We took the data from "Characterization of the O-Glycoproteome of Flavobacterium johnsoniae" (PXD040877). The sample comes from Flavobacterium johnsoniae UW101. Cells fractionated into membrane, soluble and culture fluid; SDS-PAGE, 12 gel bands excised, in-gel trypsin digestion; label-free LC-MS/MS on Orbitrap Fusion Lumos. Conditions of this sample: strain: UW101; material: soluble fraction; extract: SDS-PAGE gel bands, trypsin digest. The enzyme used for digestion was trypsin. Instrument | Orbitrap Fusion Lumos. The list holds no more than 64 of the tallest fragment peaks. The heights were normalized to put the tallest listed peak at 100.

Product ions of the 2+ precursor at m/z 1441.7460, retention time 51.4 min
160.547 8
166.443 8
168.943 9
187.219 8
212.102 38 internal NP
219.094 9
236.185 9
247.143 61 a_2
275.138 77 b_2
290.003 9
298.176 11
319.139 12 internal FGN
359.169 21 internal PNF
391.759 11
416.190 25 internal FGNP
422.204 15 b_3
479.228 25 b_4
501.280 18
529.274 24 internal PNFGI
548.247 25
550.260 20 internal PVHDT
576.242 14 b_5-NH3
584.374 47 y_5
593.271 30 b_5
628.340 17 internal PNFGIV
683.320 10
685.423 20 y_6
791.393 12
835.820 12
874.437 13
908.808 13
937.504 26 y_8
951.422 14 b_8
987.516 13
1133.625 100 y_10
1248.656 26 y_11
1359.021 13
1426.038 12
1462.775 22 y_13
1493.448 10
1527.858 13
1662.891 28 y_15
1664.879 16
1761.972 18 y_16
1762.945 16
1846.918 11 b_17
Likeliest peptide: (+26.02)-TFFGNPNFGIVSITIDPVHDTPQVLK
ID confidence: 0.85
Lower-ranked matches: none
Monoisotopic mass: 2881.5014 Da; Bonds covered: 14 of 25; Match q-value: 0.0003; Protein: Electron transport protein SCO1/SenC (Fjoh_1663, A5FJC0); Location: 108-133; Organism: Flavobacterium johnsoniae; Observed mass: 2881.477 Da